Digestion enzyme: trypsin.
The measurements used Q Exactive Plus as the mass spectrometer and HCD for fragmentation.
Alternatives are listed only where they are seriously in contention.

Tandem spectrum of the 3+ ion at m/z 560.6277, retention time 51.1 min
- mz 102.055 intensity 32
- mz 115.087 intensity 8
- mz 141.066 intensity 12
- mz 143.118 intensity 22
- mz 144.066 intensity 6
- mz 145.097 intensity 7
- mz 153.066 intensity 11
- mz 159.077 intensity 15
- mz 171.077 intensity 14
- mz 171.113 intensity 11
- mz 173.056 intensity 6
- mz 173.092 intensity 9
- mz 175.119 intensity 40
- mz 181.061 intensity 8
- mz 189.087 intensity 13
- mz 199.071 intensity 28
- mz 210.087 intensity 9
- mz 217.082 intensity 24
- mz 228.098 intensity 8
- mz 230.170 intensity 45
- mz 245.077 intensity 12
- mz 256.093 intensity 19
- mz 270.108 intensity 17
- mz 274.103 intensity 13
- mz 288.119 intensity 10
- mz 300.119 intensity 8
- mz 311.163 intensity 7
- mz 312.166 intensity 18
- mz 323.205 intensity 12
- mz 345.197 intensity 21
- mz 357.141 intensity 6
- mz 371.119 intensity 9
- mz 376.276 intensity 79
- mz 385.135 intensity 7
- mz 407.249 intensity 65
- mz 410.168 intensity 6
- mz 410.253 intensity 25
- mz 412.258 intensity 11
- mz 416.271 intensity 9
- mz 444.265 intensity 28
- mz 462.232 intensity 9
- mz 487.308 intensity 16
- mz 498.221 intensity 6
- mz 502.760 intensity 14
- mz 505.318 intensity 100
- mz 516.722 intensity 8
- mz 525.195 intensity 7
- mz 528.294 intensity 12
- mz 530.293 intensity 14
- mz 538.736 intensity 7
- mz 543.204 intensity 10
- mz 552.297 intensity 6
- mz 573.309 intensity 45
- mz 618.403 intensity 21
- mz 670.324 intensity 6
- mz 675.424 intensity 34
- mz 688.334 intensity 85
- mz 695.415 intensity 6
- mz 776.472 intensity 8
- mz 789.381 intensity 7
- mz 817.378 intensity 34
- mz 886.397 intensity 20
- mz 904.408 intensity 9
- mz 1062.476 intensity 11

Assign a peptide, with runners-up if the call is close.
(tmt)-DVEDESTGLEK(tmt), firm, 99%

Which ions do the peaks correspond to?
376.276 y1, 505.318 y2, 618.403 y3, 675.424 y4, 776.472 y5, 345.197 b1, 444.265 b2, 573.309 b3, 688.334 b4, 817.378 b5, 904.408 b6, 1062.476 b8, 487.308 y2-H2O, 670.324 b4-H2O, 886.397 b6-H2O, 416.271 a2, 789.381 a5, 141.066 int. TG-H2O, 143.118 int. GL-CO, 159.077 int. TG, 171.077 int. ST-H2O, 171.113 int. GL, 189.087 int. ST, 199.071 int. ES-H2O, 217.082 int. ES, 245.077 int. ED, 102.055 imm E, 230.170 intact tag

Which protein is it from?
Serpin B5 (Serpinb5, P70124), residues 235 to 245.

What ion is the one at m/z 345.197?
m/z 345.197 is due to b1, that is, the first residue (D), charge 1+.